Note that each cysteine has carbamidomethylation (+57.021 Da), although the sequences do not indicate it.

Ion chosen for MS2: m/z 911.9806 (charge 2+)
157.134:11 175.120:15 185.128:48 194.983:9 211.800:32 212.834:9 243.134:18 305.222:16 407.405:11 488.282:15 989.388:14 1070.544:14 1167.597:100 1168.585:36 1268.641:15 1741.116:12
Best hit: IALEQTPPELGADIAER (90%)
Modified residues: none
Theoretical neutral mass: 1821.9472 Da
Error: -0.3 ppm
Explained intensity: 63%
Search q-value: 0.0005
Protein's organism: Cupriavidus necator
Order not shown by the fragments: I1-A2, L3-Q5, P8-D13, I14-E16
Identified fragments: a2 157.13 | y1 175.12 | b2 185.13 | internal-LE 243.13 | y4 488.28 | y10 1070.54 | y11 1167.60 | y12 1268.64

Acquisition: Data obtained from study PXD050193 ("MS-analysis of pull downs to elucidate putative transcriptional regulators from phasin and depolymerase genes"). Sampled organism(s): Cupriavidus necator H16. Biotinylated promoter DNA on streptavidin magnetic beads pulled down proteins from French-press lysates. Eluates were separated by SDS-PAGE, then in-gel reduced, alkylated and trypsin-digested, and desalted on C18 StageTips. Analysis used a 50 cm C18 nanoLC column on a Q Exactive HF, DDA top10 HCD. Recorded for this sample: strain: Re2058/pCB113 (derived from H16); material: promoter pull-down eluate from crude protein extract; medium: mineral salts medium with canola oil and urea; treatment: promoter DNA pull-down. Peptides were generated by digestion with trypsin. MS/MS acquired on Q Exactive HF. Processing: isotope clusters collapsed and converted to charge 1; other peaks left as measured.